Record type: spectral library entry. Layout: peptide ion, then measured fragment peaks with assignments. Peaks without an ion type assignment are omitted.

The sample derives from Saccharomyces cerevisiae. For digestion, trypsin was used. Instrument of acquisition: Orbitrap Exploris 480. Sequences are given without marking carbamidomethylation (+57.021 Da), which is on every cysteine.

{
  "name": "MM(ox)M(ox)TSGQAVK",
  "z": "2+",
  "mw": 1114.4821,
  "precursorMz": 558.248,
  "data": [[104.053, 59, "imm. M"], [129.102, 19, "y1-18"], [130.086, 23, "y1-17"], [147.113, 54, "y1"], [215.085, 32, "b2-64"], [231.080, 10, "internal-M(ox)T-18"], [246.181, 22, "y2"], [249.091, 9, "internal-M(ox)T"], [279.083, 50, "b2"], [295.078, 12, "internal-M(ox)M(ox)"], [317.219, 19, "y3"], [344.156, 8, "internal-SGQA"], [362.121, 11, "b3-64"], [426.119, 11, "b3"], [460.729, 24, "y9-64^2"], [492.728, 35, "y9^2"], [502.302, 21, "y5"], [526.250, 46, "parent-64^2"], [589.330, 56, "y6"], [672.368, 16, "y7-18"], [690.378, 87, "y7"], [735.282, 8, "b7-64"], [773.414, 100, "y8-64"], [806.313, 14, "b8-64"], [819.403, 11, "y8-18"], [837.412, 95, "y8"], [920.451, 21, "y9-64"], [984.448, 13, "y9"]]
}
How sure: 98%

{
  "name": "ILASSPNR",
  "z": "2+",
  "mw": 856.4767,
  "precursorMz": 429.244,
  "data": [[157.134, 2, "internal-LA-28"], [175.118, 3, "y1"], [185.128, 2, "internal-LA"], [199.180, 39, "a2"], [227.175, 16, "b2"], [298.213, 1, "b3"], [369.189, 7, "y3-17"], [386.215, 4, "y3"], [456.223, 2, "y4-17"], [473.245, 6, "y4"], [560.278, 22, "y5"], [613.303, 4, "y6-18"], [614.292, 3, "y6-17"], [631.315, 100, "y6"], [726.387, 1, "y7-18"], [744.399, 27, "y7"]]
}
How sure: 99%